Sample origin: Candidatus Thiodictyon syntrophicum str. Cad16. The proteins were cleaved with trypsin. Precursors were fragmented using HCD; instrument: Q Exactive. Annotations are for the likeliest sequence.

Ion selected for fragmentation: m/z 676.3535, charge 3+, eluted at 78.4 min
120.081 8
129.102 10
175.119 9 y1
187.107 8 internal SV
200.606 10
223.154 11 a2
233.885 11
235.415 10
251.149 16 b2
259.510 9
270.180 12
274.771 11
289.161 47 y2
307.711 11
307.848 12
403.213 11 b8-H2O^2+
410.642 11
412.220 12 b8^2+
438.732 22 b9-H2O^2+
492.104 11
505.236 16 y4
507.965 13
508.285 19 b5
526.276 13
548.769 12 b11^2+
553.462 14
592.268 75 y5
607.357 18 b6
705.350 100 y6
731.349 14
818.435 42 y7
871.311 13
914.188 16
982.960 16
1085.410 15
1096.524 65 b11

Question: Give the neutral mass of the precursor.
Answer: 2026.039 Da, where the mass equals 3 times (m/z − 1.00728).

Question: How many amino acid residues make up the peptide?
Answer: Number of residues: 19.

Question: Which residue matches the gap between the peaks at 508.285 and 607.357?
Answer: Subtraction gives 99.072, which matches the residue mass of valine (V) (99.068).

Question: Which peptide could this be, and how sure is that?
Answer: HLASVVESASDILLSTDNR 99%

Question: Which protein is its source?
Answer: histidine kinase (THSYN_11835, A0A2K8U7K2), residues 152 to 170.

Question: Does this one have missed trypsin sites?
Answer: No missed cleavages.

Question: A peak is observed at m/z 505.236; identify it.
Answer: The peak at m/z 505.236 belongs to y4, i.e. the last 4 residues (TDNR), charge 1+.